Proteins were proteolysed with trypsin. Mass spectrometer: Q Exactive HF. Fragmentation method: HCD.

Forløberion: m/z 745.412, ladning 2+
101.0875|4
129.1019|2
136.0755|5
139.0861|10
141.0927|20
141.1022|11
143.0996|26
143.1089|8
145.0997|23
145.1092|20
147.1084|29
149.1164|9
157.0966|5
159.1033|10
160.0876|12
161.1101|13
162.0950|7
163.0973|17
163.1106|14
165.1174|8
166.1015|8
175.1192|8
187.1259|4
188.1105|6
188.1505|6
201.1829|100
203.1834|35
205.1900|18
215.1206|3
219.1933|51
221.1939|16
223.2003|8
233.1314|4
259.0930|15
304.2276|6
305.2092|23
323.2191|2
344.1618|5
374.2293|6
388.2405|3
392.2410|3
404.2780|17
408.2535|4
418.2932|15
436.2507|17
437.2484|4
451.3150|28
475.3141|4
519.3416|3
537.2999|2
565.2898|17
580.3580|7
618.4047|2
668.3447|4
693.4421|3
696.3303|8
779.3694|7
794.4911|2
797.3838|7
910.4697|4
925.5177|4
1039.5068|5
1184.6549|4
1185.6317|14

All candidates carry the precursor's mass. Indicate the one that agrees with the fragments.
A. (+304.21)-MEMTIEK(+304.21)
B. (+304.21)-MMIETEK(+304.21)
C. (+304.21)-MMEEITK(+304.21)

A = (+304.21)-MEMTIEK(+304.21). Totals of matched b and y ions: 11 for A, 5 for B and 5 for C.

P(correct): 99%
Fragment ions: intact tag (305.2092), a1 (408.2535), b1 (436.2507), y1 (451.3150), a2 (537.2999), b2 (565.2898), y2 (580.3580), a3 (668.3447), y3 (693.4421), b3 (696.3303), b4-H2O (779.3694), y4 (794.4911), b4 (797.3838), b5 (910.4697), y5 (925.5177), b6 (1039.5068)